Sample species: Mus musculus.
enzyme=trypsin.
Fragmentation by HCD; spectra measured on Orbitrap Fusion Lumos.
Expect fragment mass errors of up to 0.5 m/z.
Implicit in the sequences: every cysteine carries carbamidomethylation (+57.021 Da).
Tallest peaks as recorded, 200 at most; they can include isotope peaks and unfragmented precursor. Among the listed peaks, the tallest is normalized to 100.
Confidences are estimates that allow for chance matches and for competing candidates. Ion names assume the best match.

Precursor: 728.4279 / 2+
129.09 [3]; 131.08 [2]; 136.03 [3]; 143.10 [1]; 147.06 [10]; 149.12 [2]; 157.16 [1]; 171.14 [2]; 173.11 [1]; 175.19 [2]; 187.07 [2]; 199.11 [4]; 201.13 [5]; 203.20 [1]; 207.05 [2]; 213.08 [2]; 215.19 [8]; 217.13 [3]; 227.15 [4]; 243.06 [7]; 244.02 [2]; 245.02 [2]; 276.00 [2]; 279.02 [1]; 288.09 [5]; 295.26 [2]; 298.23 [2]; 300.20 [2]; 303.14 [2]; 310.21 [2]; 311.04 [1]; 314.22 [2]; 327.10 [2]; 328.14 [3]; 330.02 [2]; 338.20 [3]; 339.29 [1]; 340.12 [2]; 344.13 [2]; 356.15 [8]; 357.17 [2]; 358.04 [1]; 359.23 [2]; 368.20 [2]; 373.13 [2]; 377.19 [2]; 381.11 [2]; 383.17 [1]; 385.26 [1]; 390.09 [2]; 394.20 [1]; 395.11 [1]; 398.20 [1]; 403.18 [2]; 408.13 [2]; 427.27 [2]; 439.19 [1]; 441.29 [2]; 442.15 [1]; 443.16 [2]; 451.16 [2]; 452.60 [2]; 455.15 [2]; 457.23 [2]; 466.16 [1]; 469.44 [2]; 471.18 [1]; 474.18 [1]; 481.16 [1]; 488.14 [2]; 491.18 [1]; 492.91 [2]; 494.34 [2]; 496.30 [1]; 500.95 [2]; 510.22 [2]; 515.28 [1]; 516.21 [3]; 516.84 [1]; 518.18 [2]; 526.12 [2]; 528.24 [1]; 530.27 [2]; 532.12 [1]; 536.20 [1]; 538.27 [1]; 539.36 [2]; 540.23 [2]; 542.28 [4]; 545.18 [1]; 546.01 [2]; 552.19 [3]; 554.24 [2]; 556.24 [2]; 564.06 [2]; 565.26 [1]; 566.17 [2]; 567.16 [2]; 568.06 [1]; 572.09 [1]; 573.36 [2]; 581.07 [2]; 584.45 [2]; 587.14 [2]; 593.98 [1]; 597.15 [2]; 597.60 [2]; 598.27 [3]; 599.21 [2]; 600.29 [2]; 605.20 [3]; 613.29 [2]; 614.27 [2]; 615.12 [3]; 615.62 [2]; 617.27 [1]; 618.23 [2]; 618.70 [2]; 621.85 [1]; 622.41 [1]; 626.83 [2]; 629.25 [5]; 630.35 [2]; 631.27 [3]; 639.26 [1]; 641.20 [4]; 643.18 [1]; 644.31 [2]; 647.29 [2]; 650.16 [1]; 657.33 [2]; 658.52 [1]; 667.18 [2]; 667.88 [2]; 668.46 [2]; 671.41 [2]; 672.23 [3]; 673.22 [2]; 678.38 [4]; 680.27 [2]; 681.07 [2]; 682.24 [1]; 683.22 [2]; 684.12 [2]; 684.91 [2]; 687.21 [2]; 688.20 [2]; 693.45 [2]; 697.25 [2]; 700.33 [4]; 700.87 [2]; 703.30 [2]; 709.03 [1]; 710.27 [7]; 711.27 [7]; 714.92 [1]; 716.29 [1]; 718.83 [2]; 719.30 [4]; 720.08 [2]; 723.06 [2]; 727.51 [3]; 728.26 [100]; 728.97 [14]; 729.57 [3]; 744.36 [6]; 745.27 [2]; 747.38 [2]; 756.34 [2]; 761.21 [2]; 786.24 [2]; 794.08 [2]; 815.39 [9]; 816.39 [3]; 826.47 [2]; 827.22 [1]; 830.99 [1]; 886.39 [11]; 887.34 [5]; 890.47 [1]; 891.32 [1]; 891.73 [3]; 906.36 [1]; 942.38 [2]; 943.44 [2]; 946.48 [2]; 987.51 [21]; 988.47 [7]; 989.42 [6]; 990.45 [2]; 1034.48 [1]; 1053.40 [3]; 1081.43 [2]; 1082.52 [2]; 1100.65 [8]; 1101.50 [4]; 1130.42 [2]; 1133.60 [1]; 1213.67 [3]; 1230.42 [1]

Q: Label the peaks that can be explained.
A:
175.19  y1+ +R
288.09  y2+ +L
403.18  y3+ +D
516.21  y4+ +L
629.25  y5+ +L
744.36  y6+ +D
815.39  y7+ +A
886.39  y8+ +A
987.51  y9+ +T
1100.65  y10+ +L
1213.67  y11+ +L
243.06  b2+ +EL
356.15  b3+ +L
1082.52  y10-H2O+
338.20  b3-H2O+
451.16  b4-H2O+
552.19  b5-H2O+
215.19  a2+
328.14  a3+
542.28  a5+
719.30  parent-H2O++
357.17  b3+ M+1
630.35  y5+ M+1
745.27  y6+ M+1
816.39  y7+ M+1
887.34  y8+ M+1
988.47  y9+ M+1
1101.50  y10+ M+1

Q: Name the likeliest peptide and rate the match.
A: ELLLTAADLLDLR (99%)

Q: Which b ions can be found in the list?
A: b2 and b3.

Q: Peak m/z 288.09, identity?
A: The ion observed at m/z 288.09 is y2+. It represents the last 2 residues (LR), charge 1+.

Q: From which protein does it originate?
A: Tetratricopeptide repeat protein 28 (Ttc28, Q80XJ3), residues 1597 to 1609.

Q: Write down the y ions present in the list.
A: y1, y2, y3, y4, y5, y6, y7, y8, y9, y10 and y11.